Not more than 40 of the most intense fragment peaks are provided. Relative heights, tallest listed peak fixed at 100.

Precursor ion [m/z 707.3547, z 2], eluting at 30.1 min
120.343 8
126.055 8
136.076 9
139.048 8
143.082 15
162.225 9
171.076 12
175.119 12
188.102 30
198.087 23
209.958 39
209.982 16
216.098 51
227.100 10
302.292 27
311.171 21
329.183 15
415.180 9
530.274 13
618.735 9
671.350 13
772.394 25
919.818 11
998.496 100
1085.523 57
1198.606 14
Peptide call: NTLSPETGYLYR (0.99)
PTMs: none
Monoisotopic mass: 1412.6936 Da
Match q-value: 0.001
Protein: EXS domain-containing protein (G6F51_007306, A0A9P6Y908)
Residues: 619-630
Measured neutral mass: 1412.695 Da
Fragment assignments: 136.076 -> imm Y; 175.119 -> y1; 188.102 -> a2; 198.087 -> b2-H2O; 216.098 -> b2; 311.171 -> b3-H2O; 329.183 -> b3; 415.180 -> internal SPET; 671.350 -> y5; 772.394 -> y6; 998.496 -> y8; 1085.523 -> y9; 1198.606 -> y10

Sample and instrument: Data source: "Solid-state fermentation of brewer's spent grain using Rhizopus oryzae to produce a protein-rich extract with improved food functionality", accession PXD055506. The study covers Hordeum vulgare and Rhizopus arrhizus. Proteins extracted in iST PreOmics Lyse buffer with focused ultrasonication, digested with the iST PreOmics kit; LC-MS/MS on a Q Exactive HF. Sample details: treatment: solid-state fermentation with Rhizopus oryzae; material: brewer's spent grain. Protease used: trypsin. For these measurements the instrument was Q Exactive HF and fragmentation was done by HCD.